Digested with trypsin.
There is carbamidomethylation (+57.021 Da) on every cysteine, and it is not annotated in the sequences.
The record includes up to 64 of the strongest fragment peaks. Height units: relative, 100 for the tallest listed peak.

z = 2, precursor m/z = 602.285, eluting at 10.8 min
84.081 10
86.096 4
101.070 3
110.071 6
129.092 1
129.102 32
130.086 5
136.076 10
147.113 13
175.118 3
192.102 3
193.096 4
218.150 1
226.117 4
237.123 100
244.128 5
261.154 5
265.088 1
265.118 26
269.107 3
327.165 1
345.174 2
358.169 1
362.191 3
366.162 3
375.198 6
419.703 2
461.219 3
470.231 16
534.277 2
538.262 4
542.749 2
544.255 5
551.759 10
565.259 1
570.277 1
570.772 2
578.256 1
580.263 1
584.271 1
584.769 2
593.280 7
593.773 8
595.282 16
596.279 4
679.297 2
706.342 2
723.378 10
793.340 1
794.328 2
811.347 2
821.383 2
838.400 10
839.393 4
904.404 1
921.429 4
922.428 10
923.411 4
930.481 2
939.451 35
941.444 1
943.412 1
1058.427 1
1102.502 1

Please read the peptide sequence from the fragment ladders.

The neutral mass is 1202.555 Da for the 2+ precursor at m/z 602.285.

The y series goes from the C-terminus, and its starting value is water plus a proton (19.018):
y1 147.113: +128.095 = K
y2 261.154: +114.041 = N
y3 375.198: +114.044 = N
y4 538.262: +163.064 = Y
y5 595.282: +57.020 = G
y6 723.378: +128.096 = K
y7 838.400: +115.022 = D
y8 939.451: +101.051 = T
y9 1102.502: +163.051 = Y
Gap from the last y ion to MH+: 101.06 = T

The b series is read from the N-terminus and starts from a proton (1.007):
b2 265.118: +264.111 = a gap (could be T + Y, in either order)
b3 366.162: +101.044 = T
b? 943.412: +577.250 = a stretch that the mass alone does not identify
Delta (MH+ - H2O - last b): 242.14 = a gap (could be E + L/I, or K + N, in either order)

With a calculated mass of 1202.557 Da, TYTDKGYNNK is the matched peptide.

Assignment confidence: firm
Ion assignments: 237.123 a_2; 939.451 y_8; 129.102 y_1-H2O; 265.118 b_2; 470.231 y_8²⁺; 595.282 y_5; 147.113 y_1; 136.076 imm. Y; 838.400 y_7; 922.428 y_8-NH3; 723.378 y_6; 84.081 imm. K-NH3; 551.759 y_9²⁺; 593.773 parent-NH3²⁺; 593.280 parent-H2O²⁺; 375.198 y_3; 130.086 y_1-NH3; 244.128 y_2-NH3; 261.154 y_2; 538.262 y_4; 921.429 y_8-H2O; 461.219 y_8-H2O²⁺; 362.191 y_6²⁺; 366.162 b_3; 821.383 y_7-NH3; 345.174 int(TDK); 706.342 y_6-NH3; 419.703 y_7²⁺; 542.749 y_9-H2O²⁺; 358.169 y_3-NH3; 327.165 int(TDK-H2O); 578.256 y_5-NH3; 943.412 b_8; 1102.502 y_9